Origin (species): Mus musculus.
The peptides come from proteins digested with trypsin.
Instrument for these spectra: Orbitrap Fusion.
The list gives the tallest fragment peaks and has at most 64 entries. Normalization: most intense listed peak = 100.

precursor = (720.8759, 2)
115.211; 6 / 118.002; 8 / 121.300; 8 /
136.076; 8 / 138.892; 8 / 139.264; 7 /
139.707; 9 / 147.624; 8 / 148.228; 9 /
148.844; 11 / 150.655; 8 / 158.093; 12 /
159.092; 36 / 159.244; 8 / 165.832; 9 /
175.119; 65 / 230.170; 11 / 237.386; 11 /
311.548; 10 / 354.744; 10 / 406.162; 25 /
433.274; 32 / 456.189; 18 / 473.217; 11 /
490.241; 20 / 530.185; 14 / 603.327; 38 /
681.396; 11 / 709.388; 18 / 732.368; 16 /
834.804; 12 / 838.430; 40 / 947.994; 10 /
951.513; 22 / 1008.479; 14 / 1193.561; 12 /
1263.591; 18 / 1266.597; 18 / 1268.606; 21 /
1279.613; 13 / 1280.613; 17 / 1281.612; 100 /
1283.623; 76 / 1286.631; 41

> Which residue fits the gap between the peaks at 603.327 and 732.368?
The gap equals 129.041 and corresponds to glutamate (E), which has a residue mass of 129.043.

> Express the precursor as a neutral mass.
1439.737 Da = 2 × (m/z − 1.00728).

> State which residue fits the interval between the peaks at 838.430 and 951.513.
A difference of 113.083 is observed; it matches leucine or isoleucine (L/I), residue mass 113.084.

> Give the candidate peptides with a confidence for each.
[TMTpro]-QFEEIWER (0.99)

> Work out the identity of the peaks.
y(1)-NH3 158.093 | imm(W) 159.092 | y(1) 175.119 | int FEE 406.162 | b(1) 433.274 | y(3)-NH3 473.217 | y(3) 490.241 | y(4) 603.327 | a(3) 681.396 | b(3) 709.388 | y(5) 732.368 | b(4) 838.430 | b(5) 951.513 | y(7) 1008.479

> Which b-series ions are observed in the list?
b1, b3, b4 and b5.

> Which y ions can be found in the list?
y1, y3, y4, y5 and y7.

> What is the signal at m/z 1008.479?
The peak at m/z 1008.479 is assigned to y(7), which represents the last 7 residues (FEEIWER), charge 1+.

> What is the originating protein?
Unconventional myosin-VI (Myo6, Q64331), residues 1225 to 1232.